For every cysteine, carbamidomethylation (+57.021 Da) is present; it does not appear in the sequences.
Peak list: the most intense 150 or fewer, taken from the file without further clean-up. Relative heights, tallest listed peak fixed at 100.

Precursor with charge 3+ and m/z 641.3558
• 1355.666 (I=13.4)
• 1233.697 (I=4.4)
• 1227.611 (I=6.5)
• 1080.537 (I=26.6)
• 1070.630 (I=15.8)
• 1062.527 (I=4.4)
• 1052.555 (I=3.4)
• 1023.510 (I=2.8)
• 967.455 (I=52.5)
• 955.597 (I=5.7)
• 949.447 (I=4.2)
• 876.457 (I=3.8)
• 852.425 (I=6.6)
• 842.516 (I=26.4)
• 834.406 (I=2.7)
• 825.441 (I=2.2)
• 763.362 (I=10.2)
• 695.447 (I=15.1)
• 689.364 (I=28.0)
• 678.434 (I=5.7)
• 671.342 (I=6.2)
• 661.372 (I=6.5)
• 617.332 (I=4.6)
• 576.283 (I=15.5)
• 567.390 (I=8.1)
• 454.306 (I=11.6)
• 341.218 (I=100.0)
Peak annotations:
- y3, 341.218
- y4, 454.306
- y5, 567.390
- y6, 695.447
- y7, 842.516
- y8, 955.597
- y9, 1070.630
- y10, 1233.697
- b5, 576.283
- b6, 689.364
- b7, 852.425
- b8, 967.455
- b9, 1080.537
- b10, 1227.611
- b11, 1355.666
- b7-H2O, 834.406
- b8-H2O, 949.447
- b9-H2O, 1062.527
- a6, 661.372
Candidates:
1. GFKDQIYDIFQLLPPK 0.99
Precursor mass error: +5.5 ppm
Intensity explained: 90%
Bond coverage: 9 of 15

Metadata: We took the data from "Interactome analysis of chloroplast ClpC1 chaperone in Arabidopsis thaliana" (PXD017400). The sample was sourced from Arabidopsis thaliana. Sample details: material: rosette leaf, StrepTactin affinity eluate. The proteins were cleaved with trypsin. The measurements were made on Q Exactive.